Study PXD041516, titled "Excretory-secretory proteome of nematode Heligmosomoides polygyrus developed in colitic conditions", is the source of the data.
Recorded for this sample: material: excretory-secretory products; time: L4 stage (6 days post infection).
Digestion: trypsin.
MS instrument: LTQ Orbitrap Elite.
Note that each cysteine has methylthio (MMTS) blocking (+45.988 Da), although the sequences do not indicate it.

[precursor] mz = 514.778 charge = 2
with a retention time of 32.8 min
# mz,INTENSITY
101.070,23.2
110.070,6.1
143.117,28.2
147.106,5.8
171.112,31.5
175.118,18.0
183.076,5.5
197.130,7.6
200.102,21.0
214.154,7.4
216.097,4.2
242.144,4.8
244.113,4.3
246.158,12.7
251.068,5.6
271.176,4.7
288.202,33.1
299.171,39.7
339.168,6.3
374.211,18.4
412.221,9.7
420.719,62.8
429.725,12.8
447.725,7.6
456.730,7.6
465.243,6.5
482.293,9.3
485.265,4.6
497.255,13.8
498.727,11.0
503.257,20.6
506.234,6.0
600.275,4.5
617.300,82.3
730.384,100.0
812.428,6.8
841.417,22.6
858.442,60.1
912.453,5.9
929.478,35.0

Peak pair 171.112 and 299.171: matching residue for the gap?
The residue matching the gap of 128.059 is glutamine (Q), residue mass 128.059.

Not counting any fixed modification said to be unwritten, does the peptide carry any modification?
No, none to report.

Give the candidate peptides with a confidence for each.
VAQLNEQAR
Match probability: 99%

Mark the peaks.
| m/z | ion |
|---|---|
| 101.070 | imm Q |
| 143.117 | a2 |
| 171.112 | b2 |
| 175.118 | y1 |
| 200.102 | internal-AQ |
| 246.158 | y2 |
| 271.176 | a3 |
| 299.171 | b3 |
| 374.211 | y3 |
| 420.719 | y7-H2O++ |
| 429.725 | y7++ |
| 456.730 | y8-NH3++ |
| 465.243 | y8++ |
| 503.257 | y4 |
| 600.275 | y5-NH3 |
| 617.300 | y5 |
| 730.384 | y6 |
| 841.417 | y7-NH3 |
| 858.442 | y7 |
| 912.453 | y8-NH3 |
| 929.478 | y8 |